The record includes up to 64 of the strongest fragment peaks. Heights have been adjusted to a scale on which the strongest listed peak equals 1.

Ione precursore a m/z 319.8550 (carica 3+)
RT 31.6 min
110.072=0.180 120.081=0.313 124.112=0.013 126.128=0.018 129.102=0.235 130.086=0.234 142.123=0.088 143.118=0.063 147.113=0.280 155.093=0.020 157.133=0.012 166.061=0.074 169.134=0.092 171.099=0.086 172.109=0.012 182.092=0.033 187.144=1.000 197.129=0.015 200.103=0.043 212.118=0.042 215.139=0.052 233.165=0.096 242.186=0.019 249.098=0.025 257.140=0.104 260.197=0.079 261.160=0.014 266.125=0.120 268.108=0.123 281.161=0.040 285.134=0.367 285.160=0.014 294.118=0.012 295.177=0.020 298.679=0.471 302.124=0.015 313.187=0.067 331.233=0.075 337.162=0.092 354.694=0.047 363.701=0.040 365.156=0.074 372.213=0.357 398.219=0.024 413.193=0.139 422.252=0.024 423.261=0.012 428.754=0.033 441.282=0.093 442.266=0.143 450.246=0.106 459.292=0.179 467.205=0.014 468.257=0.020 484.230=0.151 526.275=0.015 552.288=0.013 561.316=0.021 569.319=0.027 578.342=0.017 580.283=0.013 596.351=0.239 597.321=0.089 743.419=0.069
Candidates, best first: {"TIFHQALK": "99%"}
Modified residues: none; Cleavages seen: 7 of 7; Source protein: Small ribosomal subunit protein uS7m (MRPS7, Q9Y2R9); Residues: 143-150; Precursor neutral mass: 956.543 Da
Fragment assignments: 110.072 -> H immonium; 120.081 -> F immonium; 129.102 -> y1-H2O; 130.086 -> y1-NH3; 147.113 -> y1; 172.109 -> int. QA-CO; 187.144 -> a2; 197.129 -> b2-H2O; 200.103 -> int. QA; 215.139 -> b2; 233.165 -> int. IF-CO; 242.186 -> y2-H2O; 257.140 -> int. FH-CO; 260.197 -> y2; 261.160 -> int. IF; 266.125 -> int. HQ; 285.134 -> int. FH; 298.679 -> y5(2+); 313.187 -> int. QAL; 331.233 -> y3; 337.162 -> int. HQA; 363.701 -> y6-NH3(2+); 372.213 -> y6(2+); 398.219 -> int. IFH; 413.193 -> int. FHQ; 428.754 -> y7(2+); 441.282 -> y4-H2O; 442.266 -> y4-NH3; 450.246 -> int. HQAL; 459.292 -> y4; 484.230 -> int. FHQA; 526.275 -> int. IFHQ; 596.351 -> y5; 743.419 -> y6

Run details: organism=Homo sapiens. Fragmentation method: HCD.